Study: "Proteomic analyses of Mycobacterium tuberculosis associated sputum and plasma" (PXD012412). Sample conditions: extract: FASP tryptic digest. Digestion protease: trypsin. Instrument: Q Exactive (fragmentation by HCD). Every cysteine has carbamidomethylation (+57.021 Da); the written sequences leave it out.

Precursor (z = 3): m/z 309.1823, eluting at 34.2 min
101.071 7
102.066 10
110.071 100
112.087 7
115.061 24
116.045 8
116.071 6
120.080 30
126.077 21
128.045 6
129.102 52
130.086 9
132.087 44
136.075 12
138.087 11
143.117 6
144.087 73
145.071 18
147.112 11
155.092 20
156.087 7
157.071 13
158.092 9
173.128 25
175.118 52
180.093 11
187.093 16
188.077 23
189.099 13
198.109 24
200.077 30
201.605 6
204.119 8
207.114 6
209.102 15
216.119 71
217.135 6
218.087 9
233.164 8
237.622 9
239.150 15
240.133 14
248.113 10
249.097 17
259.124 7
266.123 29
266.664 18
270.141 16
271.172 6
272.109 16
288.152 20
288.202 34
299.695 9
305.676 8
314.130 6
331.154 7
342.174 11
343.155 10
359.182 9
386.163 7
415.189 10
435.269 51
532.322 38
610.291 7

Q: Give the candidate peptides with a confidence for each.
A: HQKPFIR (prob. 0.99)

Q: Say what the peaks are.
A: 101.071 (immonium Q), 110.071 (immonium H), 112.087 (immonium R-NH3), 120.080 (immonium F), 158.092 (y1-NH3), 175.118 (y1), 189.099 (b3-NH3++), 237.622 (b4-NH3++), 248.113 (b2-H2O), 249.097 (b2-NH3), 266.123 (b2), 266.664 (y4++), 271.172 (y2-NH3), 288.202 (y2), 435.269 (y3), 532.322 (y4)

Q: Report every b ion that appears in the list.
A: b2.

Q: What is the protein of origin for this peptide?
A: Mucin-7 (MUC7, Q8TAX7, Homo sapiens), residues 54 to 60.